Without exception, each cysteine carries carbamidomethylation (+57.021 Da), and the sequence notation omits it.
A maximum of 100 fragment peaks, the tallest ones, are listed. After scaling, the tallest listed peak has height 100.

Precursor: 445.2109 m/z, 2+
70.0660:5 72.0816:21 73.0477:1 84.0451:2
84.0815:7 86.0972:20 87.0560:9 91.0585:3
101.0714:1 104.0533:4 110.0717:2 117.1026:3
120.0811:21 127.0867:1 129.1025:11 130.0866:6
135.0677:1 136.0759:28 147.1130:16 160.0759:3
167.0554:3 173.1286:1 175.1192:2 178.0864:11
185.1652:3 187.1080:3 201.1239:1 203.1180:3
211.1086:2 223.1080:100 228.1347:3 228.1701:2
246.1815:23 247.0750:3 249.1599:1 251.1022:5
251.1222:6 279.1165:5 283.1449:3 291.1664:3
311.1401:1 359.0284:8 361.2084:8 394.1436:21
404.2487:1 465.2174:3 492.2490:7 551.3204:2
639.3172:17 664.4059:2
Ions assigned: 147.11 -> y1 +K, 246.18 -> y2 +V, 361.21 -> y3 +D, 492.25 -> y4 +M, 639.32 -> y5 +F, 251.10 -> b2 +SY, 129.10 -> y1-H2O, 130.09 -> y1-NH3, 228.17 -> y2-H2O, 223.11 -> a2, 247.08 -> int. MD, 251.12 -> int. FM-CO, 279.12 -> int. FM, 283.14 -> int. YF-CO, 311.14 -> int. YF, 394.14 -> int. FMD, 72.08 -> imm(V), 84.08 -> imm(K-NH3), 104.05 -> imm(M), 120.08 -> imm(F), 136.08 -> imm(Y)
Proposed peptide: SYFMDVK (confidence 99%)
Elemental formula: C41H60N8O12S | Monoisotopic mass: 888.4051 Da | Error: +2.4 ppm | Explained intensity: 76% | Backbone bonds with an ion: 5 of 6 | Measured neutral mass: 888.407 Da

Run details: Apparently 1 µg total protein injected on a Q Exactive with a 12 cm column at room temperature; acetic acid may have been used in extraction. The protease used was trypsin. The fragmentation method was HCD.